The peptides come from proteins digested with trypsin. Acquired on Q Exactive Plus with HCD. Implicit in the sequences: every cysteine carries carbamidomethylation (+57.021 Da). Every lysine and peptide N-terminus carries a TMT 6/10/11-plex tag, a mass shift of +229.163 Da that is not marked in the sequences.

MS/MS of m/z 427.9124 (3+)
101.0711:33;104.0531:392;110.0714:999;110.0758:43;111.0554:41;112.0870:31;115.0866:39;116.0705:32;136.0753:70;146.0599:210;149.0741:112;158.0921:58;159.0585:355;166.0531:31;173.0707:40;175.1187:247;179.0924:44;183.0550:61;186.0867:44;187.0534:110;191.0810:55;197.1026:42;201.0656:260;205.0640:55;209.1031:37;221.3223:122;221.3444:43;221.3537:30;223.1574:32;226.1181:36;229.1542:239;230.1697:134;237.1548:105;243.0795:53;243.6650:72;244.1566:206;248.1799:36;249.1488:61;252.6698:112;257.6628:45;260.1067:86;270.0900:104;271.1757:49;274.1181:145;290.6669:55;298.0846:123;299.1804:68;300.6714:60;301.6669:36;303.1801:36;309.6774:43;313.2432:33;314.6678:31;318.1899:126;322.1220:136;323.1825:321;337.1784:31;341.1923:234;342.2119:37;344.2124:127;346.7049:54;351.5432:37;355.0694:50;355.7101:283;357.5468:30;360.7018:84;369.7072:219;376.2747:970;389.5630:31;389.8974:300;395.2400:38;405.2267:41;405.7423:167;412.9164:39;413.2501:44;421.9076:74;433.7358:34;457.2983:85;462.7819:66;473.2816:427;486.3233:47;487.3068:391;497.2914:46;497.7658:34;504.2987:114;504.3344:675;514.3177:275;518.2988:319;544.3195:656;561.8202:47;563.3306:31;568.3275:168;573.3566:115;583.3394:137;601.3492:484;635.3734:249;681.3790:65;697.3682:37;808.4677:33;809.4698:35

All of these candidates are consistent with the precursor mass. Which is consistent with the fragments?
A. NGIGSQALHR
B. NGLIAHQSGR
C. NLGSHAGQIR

C, i.e. NLGSHAGQIR.

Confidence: 99%
Annotation: y1 = 175.1187 | y4 = 473.2816 | y5 = 544.3195 | y6 = 681.3790 | y6²⁺ = 341.1923 | b1 = 344.2124 | b2 = 457.2983 | b3 = 514.3177 | b4 = 601.3492 | b5²⁺ = 369.7072 | b6²⁺ = 405.2267 | b7²⁺ = 433.7358 | b8²⁺ = 497.7658 | y1-NH3 = 158.0921 | y2-NH3 = 271.1757 | b3-NH3 = 497.2914 | b4-H2O = 583.3394 | b5-H2O²⁺ = 360.7018 | a3 = 486.3233 | a4 = 573.3566 | p-H2O³⁺ = 421.9076 | imm. Q = 101.0711 | imm. H = 110.0714 | imm. R-NH3 = 112.0870 | whole tag = 230.1697